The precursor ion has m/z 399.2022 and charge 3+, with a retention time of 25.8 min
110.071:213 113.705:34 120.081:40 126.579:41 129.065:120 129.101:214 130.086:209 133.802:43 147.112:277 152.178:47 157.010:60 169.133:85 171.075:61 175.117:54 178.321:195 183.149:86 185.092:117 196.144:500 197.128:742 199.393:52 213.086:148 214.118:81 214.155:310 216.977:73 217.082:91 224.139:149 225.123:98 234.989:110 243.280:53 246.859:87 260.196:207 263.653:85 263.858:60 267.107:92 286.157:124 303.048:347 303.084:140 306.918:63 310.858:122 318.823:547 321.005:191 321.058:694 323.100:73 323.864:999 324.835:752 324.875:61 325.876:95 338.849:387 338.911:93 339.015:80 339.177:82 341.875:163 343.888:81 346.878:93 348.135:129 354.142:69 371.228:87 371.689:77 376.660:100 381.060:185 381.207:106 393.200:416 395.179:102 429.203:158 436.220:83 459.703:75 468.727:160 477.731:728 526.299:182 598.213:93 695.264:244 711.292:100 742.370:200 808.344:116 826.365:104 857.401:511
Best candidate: QLPDSEHELK 99%
Modifications: none
Theoretical neutral mass: 1194.5881 Da
Precursor error: -2.8 ppm
Share of listed intensity explained: 38%
Bonds covered: 6 of 9
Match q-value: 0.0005
Residues whose order the peaks leave open: Q1-L2, S5-E6, H7-E8
Peak annotations:
477.73	y(8)^2+
318.82	y(8)^3+
857.40	y(7)
393.20	prec-H2O^3+
214.16	a(2)
147.11	y(1)
695.26	internal PDSEHE
129.10	y(1)-H2O
110.07	immonium H
130.09	y(1)-NH3
260.20	y(2)
742.37	y(6)
526.30	y(4)
468.73	y(8)-H2O^2+
429.20	y(7)^2+
224.14	b(2)-H2O
395.18	b(7)-H2O^2+
225.12	b(2)-NH3
371.23	y(3)-H2O
263.65	y(4)^2+
436.22	b(4)-H2O
371.69	y(6)^2+
459.70	b(8)-H2O^2+
354.14	internal SEH

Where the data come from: Organisms in this study: Yarrowia lipolytica and Rhodotorula toruloides. Proteins were cut into peptides with trypsin. Tandem mass spectra were obtained by HCD.